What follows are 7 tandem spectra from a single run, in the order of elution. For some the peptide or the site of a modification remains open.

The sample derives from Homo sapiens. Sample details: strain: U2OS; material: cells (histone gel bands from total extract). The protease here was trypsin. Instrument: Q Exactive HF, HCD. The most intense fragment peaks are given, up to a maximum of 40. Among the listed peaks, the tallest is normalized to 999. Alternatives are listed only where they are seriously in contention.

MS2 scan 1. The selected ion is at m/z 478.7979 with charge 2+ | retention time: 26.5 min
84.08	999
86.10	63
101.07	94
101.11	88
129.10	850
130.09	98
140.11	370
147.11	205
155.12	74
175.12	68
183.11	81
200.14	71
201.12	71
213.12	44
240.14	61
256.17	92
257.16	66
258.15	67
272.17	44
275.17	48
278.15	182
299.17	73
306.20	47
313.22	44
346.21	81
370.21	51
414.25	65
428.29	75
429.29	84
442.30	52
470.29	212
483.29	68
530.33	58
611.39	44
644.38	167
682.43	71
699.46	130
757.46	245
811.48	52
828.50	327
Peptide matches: {"KAINK[Propionyl]AQK": "90%"}
Formula: C42H77N13O12
Precursor error: -0.2 ppm
Cleavages seen: 7 of 7
Stretches of unproven order: none
Matched peaks:
- 84.08: K-17 immonium
- 86.10: L/I immonium
- 101.07: Q immonium
- 101.11: a1
- 129.10: y1-18
- 130.09: y1-17
- 147.11: y1
- 183.11: b2-17
- 200.14: b2
- 258.15: y2-17
- 275.17: y2
- 299.17: AIN internal
- 306.20: b5^2
- 313.22: b3
- 346.21: y3
- 370.21: NK[Propionyl]A internal
- 470.29: precursor-17^2
- 483.29: AINK[Propionyl] internal
- 530.33: y4
- 611.39: b5
- 644.38: y5
- 682.43: b6
- 757.46: y6
- 811.48: y7-17
- 828.50: y7

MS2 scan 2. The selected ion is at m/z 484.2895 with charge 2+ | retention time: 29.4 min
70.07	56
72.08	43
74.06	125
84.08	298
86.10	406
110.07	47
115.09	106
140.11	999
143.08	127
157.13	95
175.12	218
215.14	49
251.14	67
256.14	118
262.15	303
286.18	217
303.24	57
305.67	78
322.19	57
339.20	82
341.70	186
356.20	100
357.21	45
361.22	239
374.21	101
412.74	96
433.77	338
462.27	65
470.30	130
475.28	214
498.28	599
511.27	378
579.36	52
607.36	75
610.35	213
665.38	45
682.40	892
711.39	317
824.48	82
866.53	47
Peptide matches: {"TK[Propionyl]K[Propionyl]HVSR": "90%"}
Formula: C42H74N14O12
Precursor error: +3.5 ppm
Cleavages seen: 6 of 6
Stretches of unproven order: none
Matched peaks:
- 72.08: V immonium
- 74.06: a1
- 110.07: H immonium
- 175.12: y1
- 262.15: y2
- 286.18: b2
- 322.19: K[Propionyl]H internal
- 341.70: y5^2
- 361.22: y3
- 433.77: y6^2
- 470.30: b3
- 475.28: precursor-18^2
- 498.28: y4
- 579.36: a4
- 607.36: b4
- 665.38: y5-17
- 682.40: y5
- 866.53: y6

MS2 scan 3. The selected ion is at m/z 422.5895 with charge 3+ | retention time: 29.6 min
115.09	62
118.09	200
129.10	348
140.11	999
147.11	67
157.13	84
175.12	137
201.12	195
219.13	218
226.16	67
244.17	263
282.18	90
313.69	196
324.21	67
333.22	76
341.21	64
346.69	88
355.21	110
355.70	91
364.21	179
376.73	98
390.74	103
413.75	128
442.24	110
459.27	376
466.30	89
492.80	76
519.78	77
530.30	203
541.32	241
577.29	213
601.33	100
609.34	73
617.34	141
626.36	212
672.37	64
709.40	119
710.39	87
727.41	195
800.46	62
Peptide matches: {"K[Propionyl]PK[Propionyl]KAAGGATPK": "70%", "[Propionyl]-KPK[Propionyl]KAAGGATPK": "20%"}
Matched peaks under the best match:
- 129.10: y1-18
- 147.11: y1
- 157.13: a1
- 226.16: y2-18
- 244.17: y2
- 282.18: b2
- 324.21: b5-18^2
- 333.22: b5^2
- 466.30: b3
- 492.80: y10^2
- 530.30: y6
- 541.32: y11^2
- 601.33: y7
- 672.37: y8
- 800.46: y9

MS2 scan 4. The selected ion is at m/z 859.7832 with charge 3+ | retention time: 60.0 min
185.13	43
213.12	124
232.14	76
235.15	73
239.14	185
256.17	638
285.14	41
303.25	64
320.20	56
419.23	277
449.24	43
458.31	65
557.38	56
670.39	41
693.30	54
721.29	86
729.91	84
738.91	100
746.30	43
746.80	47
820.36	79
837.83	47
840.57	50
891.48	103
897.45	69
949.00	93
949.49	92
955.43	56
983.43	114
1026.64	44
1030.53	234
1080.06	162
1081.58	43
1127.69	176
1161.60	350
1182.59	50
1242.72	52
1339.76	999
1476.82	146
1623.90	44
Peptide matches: {"AK[Propionyl]YVYDSAFHPDTGEK[Propionyl]VVLIGR": "90%"}
Formula: C119H181N29O35
Precursor error: +0.1 ppm
Cleavages seen: 15 of 21
Stretches of unproven order: A1-K2, S7-A8, G14-E15, K16-V17, G21-R22
Matched peaks:
- 232.14: y2
- 239.14: b2-17
- 256.17: b2
- 285.14: FH internal
- 419.23: b3
- 458.31: y4
- 557.38: y5
- 670.39: y12^2
- 729.91: y13-18^2
- 738.91: y13^2
- 840.57: y7
- 891.48: y16^2
- 949.00: y17^2
- 1026.64: y9
- 1030.53: y18^2
- 1080.06: y19^2
- 1127.69: y10
- 1161.60: y20^2
- 1242.72: y11
- 1339.76: y12
- 1476.82: y13
- 1623.90: y14

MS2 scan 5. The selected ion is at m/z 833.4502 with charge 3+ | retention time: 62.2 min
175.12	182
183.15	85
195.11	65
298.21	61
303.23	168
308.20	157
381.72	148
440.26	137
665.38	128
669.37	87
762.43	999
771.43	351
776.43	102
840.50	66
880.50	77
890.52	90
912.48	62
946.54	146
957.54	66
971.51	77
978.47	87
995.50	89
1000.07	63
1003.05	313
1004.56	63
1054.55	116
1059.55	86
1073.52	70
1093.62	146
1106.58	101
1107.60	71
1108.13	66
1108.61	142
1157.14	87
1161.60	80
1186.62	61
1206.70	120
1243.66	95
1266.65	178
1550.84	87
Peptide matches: {"GEPPLPEEDLSKLFK[Propionyl]PPQPPAR": "40%", "anything else": "60%"}
Matched peaks:
- 175.12: y1
- 195.11: PP internal
- 308.20: PPL internal
- 381.72: y7^2
- 440.26: y4
- 665.38: y6
- 762.43: y7
- 771.43: y20^3
- 946.54: y8
- 1003.05: y17^2
- 1093.62: y9
- 1206.70: y10

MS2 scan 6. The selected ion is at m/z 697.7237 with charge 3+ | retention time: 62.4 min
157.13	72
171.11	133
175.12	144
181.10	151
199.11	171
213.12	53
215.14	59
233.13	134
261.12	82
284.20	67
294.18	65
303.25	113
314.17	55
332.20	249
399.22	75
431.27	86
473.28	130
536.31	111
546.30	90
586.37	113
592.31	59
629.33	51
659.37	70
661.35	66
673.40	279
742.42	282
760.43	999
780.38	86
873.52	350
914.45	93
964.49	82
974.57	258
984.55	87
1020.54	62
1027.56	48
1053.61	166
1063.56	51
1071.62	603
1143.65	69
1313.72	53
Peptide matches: {"FK[Propionyl]VDLTPYPTISSINK[Propionyl]R": "90%"}
Formula: C97H155N23O28
Precursor error: +3.9 ppm
Cleavages seen: 12 of 16
Stretches of unproven order: F1-K2, P7-Y8, I11-S12, N15-K16
Matched peaks:
- 171.11: TP-28 internal
- 175.12: y1
- 181.10: TP-18 internal
- 199.11: TP internal
- 215.14: LT internal
- 233.13: PY-28 internal
- 261.12: PY internal
- 284.20: K[Propionyl]V internal
- 332.20: b2
- 399.22: K[Propionyl]VD internal
- 431.27: b3
- 473.28: y3
- 536.31: y9^2
- 546.30: b4
- 586.37: y4
- 659.37: b5
- 673.40: y5
- 742.42: b6-18
- 760.43: b6
- 873.52: y7
- 974.57: y8
- 1020.54: b8
- 1053.61: y9-18
- 1071.62: y9
- 1313.72: b11-18

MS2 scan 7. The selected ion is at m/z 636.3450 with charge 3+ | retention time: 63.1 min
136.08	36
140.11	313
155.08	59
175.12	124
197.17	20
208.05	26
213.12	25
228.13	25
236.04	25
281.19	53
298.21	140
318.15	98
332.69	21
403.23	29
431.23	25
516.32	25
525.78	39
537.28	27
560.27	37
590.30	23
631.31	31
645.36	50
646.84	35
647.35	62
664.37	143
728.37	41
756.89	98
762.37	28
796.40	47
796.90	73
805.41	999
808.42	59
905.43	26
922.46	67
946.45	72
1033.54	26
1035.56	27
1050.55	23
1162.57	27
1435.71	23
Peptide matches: {"LK[Propionyl]PGYLEATVDWFRR": "90%"}
Formula: C90H135N23O23
Precursor error: +1.6 ppm
Cleavages seen: 8 of 14
Stretches of unproven order: L1-K2, A8-D11, W12-R14
Matched peaks:
- 136.08: Y immonium
- 155.08: PG internal
- 175.12: y1
- 281.19: b2-17
- 298.21: b2
- 318.15: PGY internal
- 332.69: y4^2
- 431.23: y6-17^2
- 525.78: y8^2
- 537.28: y13^3
- 560.27: PGYLE internal
- 590.30: y9^2
- 631.31: PGYLEA internal
- 646.84: y10^2
- 647.35: y4-17
- 664.37: y4
- 728.37: y11^2
- 756.89: y12^2
- 762.37: y5-17
- 796.40: y13-18^2
- 796.90: y13-17^2
- 805.41: y13^2
- 1050.55: y8
- 1162.57: y9-17